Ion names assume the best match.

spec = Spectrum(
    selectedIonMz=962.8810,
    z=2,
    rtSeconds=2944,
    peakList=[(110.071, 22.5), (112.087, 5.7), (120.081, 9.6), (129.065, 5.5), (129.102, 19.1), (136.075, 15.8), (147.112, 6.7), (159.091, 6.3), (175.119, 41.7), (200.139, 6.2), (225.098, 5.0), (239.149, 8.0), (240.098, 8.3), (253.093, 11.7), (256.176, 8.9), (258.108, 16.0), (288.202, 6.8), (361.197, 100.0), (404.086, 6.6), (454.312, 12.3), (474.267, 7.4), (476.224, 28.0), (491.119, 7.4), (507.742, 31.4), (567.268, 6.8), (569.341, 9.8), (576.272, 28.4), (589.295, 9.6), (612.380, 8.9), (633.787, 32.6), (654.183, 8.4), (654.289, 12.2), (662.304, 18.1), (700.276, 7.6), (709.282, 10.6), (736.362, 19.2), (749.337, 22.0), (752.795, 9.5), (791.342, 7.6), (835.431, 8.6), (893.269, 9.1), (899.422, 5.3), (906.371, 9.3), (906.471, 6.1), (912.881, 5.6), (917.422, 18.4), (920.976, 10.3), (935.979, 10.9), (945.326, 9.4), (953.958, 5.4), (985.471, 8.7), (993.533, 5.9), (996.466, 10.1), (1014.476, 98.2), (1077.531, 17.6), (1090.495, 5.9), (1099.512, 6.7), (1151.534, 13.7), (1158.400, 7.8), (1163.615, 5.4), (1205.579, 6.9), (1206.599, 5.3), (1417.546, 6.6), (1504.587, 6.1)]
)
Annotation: 175.119 [y1]; 361.197 [y2]; 476.224 [y3]; 662.304 [y4]; 749.337 [y5]; 917.422 [y7]; 1014.476 [y8]; 507.742 [y8²⁺]; 1151.534 [y9]; 576.272 [y9²⁺]; 633.787 [y10²⁺]; 1417.546 [y11]; 709.282 [y11²⁺]; 1504.587 [y12]; 752.795 [y12²⁺]; 258.108 [b2]; 899.422 [y7-H2O]; 996.466 [y8-H2O]; 567.268 [y9-H2O²⁺]; 700.276 [y11-H2O²⁺]; 240.098 [b2-H2O]; 893.269 [b7-H2O]; 225.098 [internal-DH-CO]; 253.093 [internal-DH]; 404.086 [internal-C[Trioxidation]DH]; 491.119 [internal-SC[Trioxidation]DH]; 654.289 [internal-PPASWD]; 110.071 [imm(H)]; 112.087 [imm(R-NH3)]; 136.075 [imm(Y)]; 159.091 [imm(W)]
ID: EQYSC[Trioxidation]DHPPASWDWR
Posterior probability: 90%
PTMs: trioxidation on C5
Formula: C83H109N23O29S
Theoretical neutral mass: 1923.7482 Da
Intensity explained: 68%
Bond coverage: 12 of 14
Precursor neutral mass: 1923.747 Da

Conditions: Experimental condition: organism: Glycine max; material: soybean protein isolate; extract: alkaline extraction, acid precipitation, soluble at pH 7.2, ultrafiltration 3 kDa. The digest was prepared with trypsin. MS instrument: Orbitrap Exploris 480 | fragmentation: HCD.